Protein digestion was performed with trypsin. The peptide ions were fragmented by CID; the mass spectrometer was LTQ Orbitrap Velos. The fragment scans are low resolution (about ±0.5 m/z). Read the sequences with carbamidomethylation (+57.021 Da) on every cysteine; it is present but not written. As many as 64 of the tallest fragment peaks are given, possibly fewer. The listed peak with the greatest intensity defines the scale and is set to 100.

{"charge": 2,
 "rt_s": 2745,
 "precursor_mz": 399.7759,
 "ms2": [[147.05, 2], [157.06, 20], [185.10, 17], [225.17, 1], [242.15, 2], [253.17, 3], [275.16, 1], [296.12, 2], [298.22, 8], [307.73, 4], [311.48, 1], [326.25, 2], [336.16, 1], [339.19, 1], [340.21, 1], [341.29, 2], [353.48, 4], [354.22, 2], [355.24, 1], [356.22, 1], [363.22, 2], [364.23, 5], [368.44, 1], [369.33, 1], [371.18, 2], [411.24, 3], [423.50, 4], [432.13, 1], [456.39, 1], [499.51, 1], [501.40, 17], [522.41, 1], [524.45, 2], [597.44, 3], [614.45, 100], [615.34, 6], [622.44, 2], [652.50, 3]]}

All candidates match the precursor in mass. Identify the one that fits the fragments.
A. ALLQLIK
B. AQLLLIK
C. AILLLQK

The answer is AILLLQK, option C.

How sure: secure
Fragment assignments: 501.40 (y_4), 614.45 (y_5), 307.73 (y_5^2+), 364.23 (y_6^2+), 185.10 (b_2), 298.22 (b_3), 411.24 (b_4), 524.45 (b_5), 652.50 (b_6), 597.44 (y_5-17), 157.06 (a_2), 615.34 (y_5 isotope)